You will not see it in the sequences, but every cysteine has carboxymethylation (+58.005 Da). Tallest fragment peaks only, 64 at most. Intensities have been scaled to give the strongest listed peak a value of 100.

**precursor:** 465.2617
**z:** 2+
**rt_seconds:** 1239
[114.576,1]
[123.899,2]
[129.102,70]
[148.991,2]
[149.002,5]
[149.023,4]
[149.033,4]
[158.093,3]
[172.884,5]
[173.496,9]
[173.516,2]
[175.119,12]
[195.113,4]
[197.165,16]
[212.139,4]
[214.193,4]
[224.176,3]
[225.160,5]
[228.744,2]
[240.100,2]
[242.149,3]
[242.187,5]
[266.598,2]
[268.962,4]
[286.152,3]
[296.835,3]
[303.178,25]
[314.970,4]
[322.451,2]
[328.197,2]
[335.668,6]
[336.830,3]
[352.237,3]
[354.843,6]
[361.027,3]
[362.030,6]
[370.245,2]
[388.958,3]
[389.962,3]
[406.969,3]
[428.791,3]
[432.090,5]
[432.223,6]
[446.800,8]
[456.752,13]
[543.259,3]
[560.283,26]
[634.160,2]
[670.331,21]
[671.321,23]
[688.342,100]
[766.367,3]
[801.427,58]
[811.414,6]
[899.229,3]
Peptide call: KIQQEQR - 95%
PTMs: none; Molecular formula: C38H68N14O13; Theoretical neutral mass: 928.5090 Da; Precursor mass error: -0.2 ppm; Explained intensity: 61%; Backbone bonds with an ion: 6 of 6; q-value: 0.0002
Annotation: y1-NH3+ at 158.093; y1+ at 175.119; a2+ at 214.193; b2-H2O+ at 224.176; b2-NH3+ at 225.160; int IQ at 242.149; b2+ at 242.187; y2-NH3+ at 286.152; y2+ at 303.178; y5-H2O++ at 335.668; b3-H2O+ at 352.237; b3+ at 370.245; y3+ at 432.223; precursor-NH3++ at 456.752; y4-NH3+ at 543.259; y4+ at 560.283; y5-H2O+ at 670.331; y5-NH3+ at 671.321; y5+ at 688.342; y6+ at 801.427

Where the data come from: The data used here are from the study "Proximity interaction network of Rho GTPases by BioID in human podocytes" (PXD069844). The sample is from Homo sapiens. BioID proximity labelling in immortalized human podocytes with BirA-tagged RhoA, Rac1 and Cdc42 baits. Baits cover wild-type, nucleotide-free and constitutively active forms to map interactors of each nucleotide state. Experimental condition: material: immortalized podocytes, streptavidin pulldown; treatment: BioID bait Rac1; genotype: wild type. The proteins had been digested by trypsin. Spectrometer: Orbitrap Fusion.